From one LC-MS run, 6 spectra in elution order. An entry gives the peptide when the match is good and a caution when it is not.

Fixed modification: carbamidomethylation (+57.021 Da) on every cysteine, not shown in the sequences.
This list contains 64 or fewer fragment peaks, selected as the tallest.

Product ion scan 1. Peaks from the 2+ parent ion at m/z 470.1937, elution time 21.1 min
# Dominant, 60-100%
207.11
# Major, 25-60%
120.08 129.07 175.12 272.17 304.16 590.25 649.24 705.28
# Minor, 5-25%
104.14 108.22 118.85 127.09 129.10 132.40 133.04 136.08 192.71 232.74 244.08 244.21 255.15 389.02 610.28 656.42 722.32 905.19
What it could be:
- SFDGNDER 0.85
Calculated monoisotopic mass: 938.3730 Da
Bonds covered: 4 of 7
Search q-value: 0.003
What each peak is:
- a(2)+, 207.11
- y(6)+, 705.28
- y(5)+, 590.25
- F immonium, 120.08
- y(1)+, 175.12
- y(2)+, 304.16

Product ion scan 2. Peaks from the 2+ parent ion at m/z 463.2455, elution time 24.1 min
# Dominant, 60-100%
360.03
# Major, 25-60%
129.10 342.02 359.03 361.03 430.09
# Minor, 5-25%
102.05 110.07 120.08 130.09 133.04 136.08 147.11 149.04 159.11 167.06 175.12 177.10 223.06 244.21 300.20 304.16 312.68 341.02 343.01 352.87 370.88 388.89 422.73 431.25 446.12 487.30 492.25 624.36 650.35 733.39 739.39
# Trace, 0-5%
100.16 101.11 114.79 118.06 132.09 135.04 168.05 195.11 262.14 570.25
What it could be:
- KM(ox)IFQDK 0.65
What each peak is:
- y(1)-H2O+, 129.10
- F immonium, 120.08
- y(1)+, 147.11
- y(1)-NH3+, 130.09
- precursor-CH4SO++, 431.25
- y(6)-CH4SO+, 733.39
- y(5)+, 650.35
- y(2)+, 262.14
- a(1)+, 101.11

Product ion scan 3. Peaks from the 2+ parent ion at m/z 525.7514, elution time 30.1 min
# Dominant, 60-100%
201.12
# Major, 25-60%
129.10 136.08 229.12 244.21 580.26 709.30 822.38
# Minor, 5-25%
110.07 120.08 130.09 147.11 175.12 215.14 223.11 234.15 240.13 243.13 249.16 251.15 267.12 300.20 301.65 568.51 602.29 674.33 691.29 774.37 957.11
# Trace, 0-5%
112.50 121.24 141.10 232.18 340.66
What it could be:
- DIIESGDSSK 0.95
Calculated monoisotopic mass: 1049.4877 Da
Bonds covered: 5 of 9
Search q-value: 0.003
What each peak is:
- a(2)+, 201.12
- y(1)-H2O+, 129.10
- y(7)+, 709.30
- y(8)+, 822.38
- y(6)+, 580.26
- b(2)+, 229.12
- y(1)+, 147.11
- y(2)+, 234.15
- y(1)-NH3+, 130.09
- y(7)-H2O+, 691.29
- int IE-CO, 215.14
- int IE, 243.13

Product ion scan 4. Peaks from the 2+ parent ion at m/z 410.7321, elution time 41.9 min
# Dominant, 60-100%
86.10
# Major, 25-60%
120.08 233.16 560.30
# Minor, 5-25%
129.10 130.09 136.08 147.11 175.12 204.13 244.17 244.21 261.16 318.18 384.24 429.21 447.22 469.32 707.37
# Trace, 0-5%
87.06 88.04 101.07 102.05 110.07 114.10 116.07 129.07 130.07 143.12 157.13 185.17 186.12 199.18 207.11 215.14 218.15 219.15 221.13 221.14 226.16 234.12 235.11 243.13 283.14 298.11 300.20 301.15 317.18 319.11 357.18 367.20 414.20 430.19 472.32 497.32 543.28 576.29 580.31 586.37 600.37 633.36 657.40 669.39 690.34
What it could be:
- LFIENGK 0.95
Calculated monoisotopic mass: 819.4491 Da
Bonds covered: 6 of 6
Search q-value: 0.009
What each peak is:
- L/I immonium, 86.10
- F immonium, 120.08
- a(2)+, 233.16
- y(5)+, 560.30
- y(6)+, 707.37
- y(3)+, 318.18
- y(1)-H2O+, 129.10
- y(4)+, 447.22
- y(1)+, 147.11
- b(2)+, 261.16
- y(4)-H2O+, 429.21
- y(1)-NH3+, 130.09
- y(2)+, 204.13
- y(3)-NH3+, 301.15
- int IE, 243.13
- N immonium, 87.06
- y(5)-NH3+, 543.28
- E immonium, 102.05
- int IE-CO, 215.14
- y(6)-NH3+, 690.34
- y(4)-NH3+, 430.19
- y(2)-H2O+, 186.12
- int IEN, 357.18
- int IENG, 414.20

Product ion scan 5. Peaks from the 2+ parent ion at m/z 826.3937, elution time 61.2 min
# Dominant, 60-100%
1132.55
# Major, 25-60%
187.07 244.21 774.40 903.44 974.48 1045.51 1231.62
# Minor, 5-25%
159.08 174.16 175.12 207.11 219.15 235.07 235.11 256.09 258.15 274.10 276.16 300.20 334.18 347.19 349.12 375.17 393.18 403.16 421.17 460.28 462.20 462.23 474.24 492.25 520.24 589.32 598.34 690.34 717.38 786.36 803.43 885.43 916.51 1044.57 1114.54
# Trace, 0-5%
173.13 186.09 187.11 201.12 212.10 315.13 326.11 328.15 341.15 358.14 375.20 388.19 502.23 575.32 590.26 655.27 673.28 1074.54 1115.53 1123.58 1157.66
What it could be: none found

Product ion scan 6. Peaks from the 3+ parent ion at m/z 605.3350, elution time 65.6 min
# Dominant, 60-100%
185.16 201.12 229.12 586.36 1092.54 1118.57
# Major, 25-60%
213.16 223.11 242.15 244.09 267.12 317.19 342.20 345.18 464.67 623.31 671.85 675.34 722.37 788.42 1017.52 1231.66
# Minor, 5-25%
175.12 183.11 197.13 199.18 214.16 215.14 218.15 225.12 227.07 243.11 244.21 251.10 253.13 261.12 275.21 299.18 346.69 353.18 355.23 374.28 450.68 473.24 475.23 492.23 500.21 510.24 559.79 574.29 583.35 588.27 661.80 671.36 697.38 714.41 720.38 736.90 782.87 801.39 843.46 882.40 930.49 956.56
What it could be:
- LDLLQLTSSEQPDVKK 0.99
Calculated monoisotopic mass: 1812.9833 Da
Bonds covered: 11 of 15
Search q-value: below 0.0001
What each peak is:
- b(2)+, 229.12
- a(2)+, 201.12
- y(5)+, 586.36
- y(10)+, 1118.57
- b(3)+, 342.20
- y(9)+, 1017.52
- y(11)+, 1231.66
- y(12)-NH3++, 671.85
- y(8)+, 930.49
- int LLQ, 355.23
- y(3)+, 374.28
- y(2)+, 275.21
- y(12)-H2O++, 671.36
- y(6)-NH3+, 697.38
- y(7)+, 843.46
- y(10)++, 559.79
- y(6)+, 714.41
- y(13)++, 736.90
- b(5)+, 583.35

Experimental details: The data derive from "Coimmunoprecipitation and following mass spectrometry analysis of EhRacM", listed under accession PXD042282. The sample was taken from Entamoeba histolytica HM-1:IMSS. The study asks which proteins bind the Rho small GTPase EhRacM, a negative regulator of macropinocytosis in Entamoeba histolytica. HA-tagged EhRacM and an empty HA vector (mock) were expressed in trophozoites, crosslinked, and immunoprecipitated with anti-HA. Three independent co-IP pairs were analysed by shotgun proteomics. Sample details: strain: HM-1:IMSS; material: trophozoites; genotype: HA-EhRacM overexpression; treatment: DSP crosslinking; medium: BIS medium; extract: anti-HA co-immunoprecipitation eluate. The peptides result from digestion with trypsin. MS/MS acquired on Orbitrap Fusion Lumos.